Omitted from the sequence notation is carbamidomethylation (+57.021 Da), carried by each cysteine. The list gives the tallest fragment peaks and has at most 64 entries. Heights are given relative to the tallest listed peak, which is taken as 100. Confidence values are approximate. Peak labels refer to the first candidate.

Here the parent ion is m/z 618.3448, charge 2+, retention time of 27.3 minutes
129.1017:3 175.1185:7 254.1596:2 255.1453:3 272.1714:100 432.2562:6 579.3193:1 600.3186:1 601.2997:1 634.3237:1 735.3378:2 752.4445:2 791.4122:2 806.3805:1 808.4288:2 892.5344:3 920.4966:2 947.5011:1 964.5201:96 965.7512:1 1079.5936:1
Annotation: 129.1017 a2, 175.1185 y1, 254.1596 y2-H2O, 255.1453 y2-NH3, 272.1714 y2, 752.4445 b7, 947.5011 b9-NH3, 964.5201 b9, 1079.5936 y9
Putative peptide: GVPLTQRPDPR
Est. probability: 0.90
Alternative assignments: nothing close
Mods: none
Molecular formula: C53H90N18O16
Theoretical neutral mass: 1234.6782 Da
Matched intensity: 90%
Bonds covered: 4 of 10
Source protein: Plexin-B1 (PLXNB1, O43157)
Organism: Homo sapiens
Order taken from the database: G1-V2, P3-R7, P8-D9

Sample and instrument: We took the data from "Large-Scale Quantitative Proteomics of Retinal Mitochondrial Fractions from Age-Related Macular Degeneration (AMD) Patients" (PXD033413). Sample source (organism): Homo sapiens. The sample: material: retinal pigment epithelium, organelle-enriched fraction; clinical group: no AMD (Minnesota Grading System stage 1). Digestion was done with trypsin. Instrument of acquisition: Orbitrap Fusion Lumos.